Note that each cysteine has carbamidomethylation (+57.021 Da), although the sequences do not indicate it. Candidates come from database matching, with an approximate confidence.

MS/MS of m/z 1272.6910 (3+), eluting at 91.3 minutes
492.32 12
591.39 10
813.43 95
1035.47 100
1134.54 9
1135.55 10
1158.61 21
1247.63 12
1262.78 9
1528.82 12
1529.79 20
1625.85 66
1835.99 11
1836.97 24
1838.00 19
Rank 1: IPSDLLDKEFLPILQEEPLPPLALVPFTEEEQR
Conf.: 0.60
Precursor neutral mass: 3815.051 Da
Labelled peaks:
492.32 12 internal-PPLAL
591.39 10 internal-PPLALV
813.43 95 y14^2
1035.47 100 y8
1134.54 9 y9
1135.55 10 y9 isotope
1158.61 21 b10
1247.63 12 y10
1262.78 9 unknown
1528.82 12 y13
1529.79 20 unknown
1625.85 66 y14
1835.99 11 y16
1836.97 24 unknown
1838.00 19 unknown

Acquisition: Sample species: Homo sapiens. Sample details: strain: HEK293T; material: cells; treatment: paclitaxel (mitotic arrest); time: mitosis; medium: DMEM with 10% fetal bovine serum; extract: anti-FLAG immunoprecipitation, in-gel digest. Peptides were produced with trypsin as the protease. Instrument = Q Exactive HF; fragmentation = HCD.